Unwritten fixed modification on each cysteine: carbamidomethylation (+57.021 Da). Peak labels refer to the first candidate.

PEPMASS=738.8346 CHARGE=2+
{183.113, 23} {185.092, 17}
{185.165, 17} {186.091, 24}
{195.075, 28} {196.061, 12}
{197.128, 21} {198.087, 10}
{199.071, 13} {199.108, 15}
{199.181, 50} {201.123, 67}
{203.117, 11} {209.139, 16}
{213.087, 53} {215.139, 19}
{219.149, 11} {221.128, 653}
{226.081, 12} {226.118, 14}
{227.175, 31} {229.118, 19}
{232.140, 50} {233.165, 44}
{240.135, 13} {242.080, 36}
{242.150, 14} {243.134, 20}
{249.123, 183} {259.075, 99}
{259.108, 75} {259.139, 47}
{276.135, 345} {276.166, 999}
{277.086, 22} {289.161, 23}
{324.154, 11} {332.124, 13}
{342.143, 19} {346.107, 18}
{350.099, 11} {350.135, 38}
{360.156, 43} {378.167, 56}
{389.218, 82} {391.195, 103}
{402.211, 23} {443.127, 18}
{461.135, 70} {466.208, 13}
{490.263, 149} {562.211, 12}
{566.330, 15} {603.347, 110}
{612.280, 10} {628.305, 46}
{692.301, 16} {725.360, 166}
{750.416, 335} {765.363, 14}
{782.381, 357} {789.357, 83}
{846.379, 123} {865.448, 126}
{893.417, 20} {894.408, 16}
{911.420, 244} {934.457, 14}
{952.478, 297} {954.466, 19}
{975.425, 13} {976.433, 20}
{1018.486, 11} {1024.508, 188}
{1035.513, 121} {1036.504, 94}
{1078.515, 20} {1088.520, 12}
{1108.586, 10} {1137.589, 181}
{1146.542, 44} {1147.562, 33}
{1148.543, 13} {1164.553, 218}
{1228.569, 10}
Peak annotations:
276.166: y2 +TR
391.195: y3 +D
490.263: y4 +V
603.347: y5 +I
750.416: y6 +F
865.448: y7 +D
952.478: y8 +S
249.123: b2 +TF
378.167: b3 +E
259.139: y2-NH3
934.457: y8-H2O
1035.513: y9-CH4SO
1164.553: y10-CH4SO
360.156: b3-H2O
221.128: a2
259.075: internal EM[+15.9949]-H2O
277.086: internal EM[+15.9949]
332.124: internal SDF-H2O
350.135: internal SDF
Sequences that fit:
* TFEM[+15.9949]SDFIVDTR (prob. 99%)
Share of listed intensity explained: 53%
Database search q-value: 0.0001
Protein's organism: Homo sapiens
Order not fixed by the main ion series: T1-F2, T11-R12

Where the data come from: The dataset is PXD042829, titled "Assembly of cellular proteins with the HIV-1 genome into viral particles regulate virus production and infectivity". The sample originates from Homo sapiens. The enzyme used for digestion was trypsin. The experiment used Q Exactive as its mass spectrometer. Note that fragments of known charge are reported as if singly charged.